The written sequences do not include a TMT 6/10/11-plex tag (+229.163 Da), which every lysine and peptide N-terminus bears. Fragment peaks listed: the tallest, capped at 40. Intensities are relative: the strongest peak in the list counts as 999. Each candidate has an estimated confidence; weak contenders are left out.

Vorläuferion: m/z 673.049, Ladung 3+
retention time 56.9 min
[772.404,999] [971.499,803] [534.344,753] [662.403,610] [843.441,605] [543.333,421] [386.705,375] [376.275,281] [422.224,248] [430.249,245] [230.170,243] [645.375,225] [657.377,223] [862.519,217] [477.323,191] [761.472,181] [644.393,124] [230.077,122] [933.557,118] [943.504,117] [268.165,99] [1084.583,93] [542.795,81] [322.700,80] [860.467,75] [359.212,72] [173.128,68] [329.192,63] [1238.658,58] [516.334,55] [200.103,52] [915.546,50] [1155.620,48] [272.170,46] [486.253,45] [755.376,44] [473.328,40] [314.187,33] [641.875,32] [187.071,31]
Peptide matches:
* EAINDAQLATVQGTK (99%)
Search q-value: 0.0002; Protein: Transcription elongation factor S-II (TfIIS, P20232); Order not fixed by the main ion series: none
Peaks accounted for: 187.071 [internal DA], 200.103 [internal AQ], 230.077 [internal ND], 230.170 [cleaved tag], 322.700 [y(4)-H2O^2+], 359.212 [b(1)], 376.275 [y(1)], 430.249 [b(2)], 477.323 [y(2)], 516.334 [y(3)-H2O], 534.344 [y(3)], 543.333 [b(3)], 644.393 [y(4)-H2O], 645.375 [y(4)-NH3], 657.377 [b(4)], 662.403 [y(4)], 755.376 [b(5)-NH3], 761.472 [y(5)], 772.404 [b(5)], 843.441 [b(6)], 862.519 [y(6)], 915.546 [y(7)-H2O], 933.557 [y(7)], 943.504 [a(7)], 971.499 [b(7)], 1084.583 [b(8)], 1155.620 [b(9)], 1238.658 [b(10)-H2O]

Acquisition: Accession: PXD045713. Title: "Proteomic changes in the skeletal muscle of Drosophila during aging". This one is from Drosophila melanogaster. Sample details: run type: fraction series; strain: w1118; material: thorax (skeletal muscle), male; mixed conditions: age 1 week and 8 weeks; fraction: 10. Proteins were subjected to digestion with trypsin. Measured on Orbitrap Fusion (HCD).